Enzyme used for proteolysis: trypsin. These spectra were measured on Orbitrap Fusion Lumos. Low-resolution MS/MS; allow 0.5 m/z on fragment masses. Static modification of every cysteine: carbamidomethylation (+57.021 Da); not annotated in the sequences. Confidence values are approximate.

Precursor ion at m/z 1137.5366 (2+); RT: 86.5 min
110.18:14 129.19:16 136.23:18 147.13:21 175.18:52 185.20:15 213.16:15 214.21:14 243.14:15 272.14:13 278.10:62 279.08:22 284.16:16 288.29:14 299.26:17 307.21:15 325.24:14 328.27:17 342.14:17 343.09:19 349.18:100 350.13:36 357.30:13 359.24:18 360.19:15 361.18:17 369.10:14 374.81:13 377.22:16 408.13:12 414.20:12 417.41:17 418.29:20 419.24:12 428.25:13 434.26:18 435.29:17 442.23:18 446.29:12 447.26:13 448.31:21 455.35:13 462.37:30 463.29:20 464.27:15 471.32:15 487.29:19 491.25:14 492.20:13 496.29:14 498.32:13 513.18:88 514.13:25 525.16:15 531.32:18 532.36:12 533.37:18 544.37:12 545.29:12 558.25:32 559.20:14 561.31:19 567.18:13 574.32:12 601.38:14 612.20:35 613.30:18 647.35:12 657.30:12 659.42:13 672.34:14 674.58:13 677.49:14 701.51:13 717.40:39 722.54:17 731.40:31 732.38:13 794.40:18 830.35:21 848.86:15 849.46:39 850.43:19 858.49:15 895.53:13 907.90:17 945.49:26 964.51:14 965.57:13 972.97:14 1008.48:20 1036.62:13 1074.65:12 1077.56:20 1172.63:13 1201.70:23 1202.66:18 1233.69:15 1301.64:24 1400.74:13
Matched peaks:
| m/z | ion |
|---|---|
| 175.18 | y1 +R |
| 288.29 | y2 +L |
| 359.24 | y3 +A |
| 487.29 | y4 +Q |
| 558.25 | y5 +A |
| 849.46 | y7 +QY |
| 964.51 | y8 +D |
| 278.10 | b2 +YN |
| 349.18 | b3 +A |
| 462.37 | b4 +I |
| 561.31 | b5 +V |
| 544.37 | b5-NH3 |
| 657.30 | b6-H2O |
| 434.26 | a4 |
| 533.37 | a5 |
| 647.35 | a6 |
| 559.20 | y5 13C |
| 850.43 | y7 13C |
Candidate sequences:
* YNAIVNQM(ox)GMTADQYAQALR, tentative
* YNAIVNQMGM(ox)TADQYAQALR, tentative